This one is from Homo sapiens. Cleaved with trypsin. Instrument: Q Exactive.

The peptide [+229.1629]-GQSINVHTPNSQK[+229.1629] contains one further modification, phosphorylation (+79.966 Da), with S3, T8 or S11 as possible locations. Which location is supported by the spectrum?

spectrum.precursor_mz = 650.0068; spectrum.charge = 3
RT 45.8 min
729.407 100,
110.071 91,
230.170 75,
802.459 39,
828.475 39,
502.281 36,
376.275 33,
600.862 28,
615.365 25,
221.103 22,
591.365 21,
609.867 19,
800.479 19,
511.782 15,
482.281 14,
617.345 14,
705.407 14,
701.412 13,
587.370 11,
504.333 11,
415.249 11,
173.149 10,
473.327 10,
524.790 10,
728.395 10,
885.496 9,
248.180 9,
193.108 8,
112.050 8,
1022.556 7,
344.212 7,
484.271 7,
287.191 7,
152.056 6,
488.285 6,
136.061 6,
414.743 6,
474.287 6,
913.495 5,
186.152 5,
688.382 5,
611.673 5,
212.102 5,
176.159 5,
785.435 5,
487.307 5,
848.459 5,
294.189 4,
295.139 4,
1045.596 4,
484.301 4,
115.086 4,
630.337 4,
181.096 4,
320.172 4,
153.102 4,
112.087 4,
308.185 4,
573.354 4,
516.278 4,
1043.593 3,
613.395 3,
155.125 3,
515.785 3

It sits on T8: [+229.1629]-GQSINVHT[+79.9663]PNSQK[+229.1629]. Placement on T8 fits y3 at 591.365, y4 at 705.407 and y5 at 802.459; placement on S11 does not. A fit to b3 at 502.281, b5 at 729.407 and b6 at 828.475 is obtained with T8 and not with S3.

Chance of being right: 99%
Peak labels: imm. H = 110.071, int(PN) = 212.102, intact tag = 230.170, b1 = 287.191, y1 = 376.275, b2 = 415.249, a3 = 474.287, b3-H2O = 484.271, y2-NH3 = 487.307, b3 = 502.281, y2 = 504.333, y7-H3PO4²⁺ = 511.782, b8-H3PO4²⁺ = 524.790, y3-H2O = 573.354, a4 = 587.370, y3 = 591.365, b4 = 615.365, precursor-H3PO4³⁺ = 617.345, b10-H3PO4²⁺ = 630.337, y4-NH3 = 688.382, a5 = 701.412, y4 = 705.407, b5 = 729.407, y5-NH3 = 785.435, a6 = 800.479, y5 = 802.459, b6 = 828.475, y6-H3PO4 = 885.496, y7-H3PO4 = 1022.556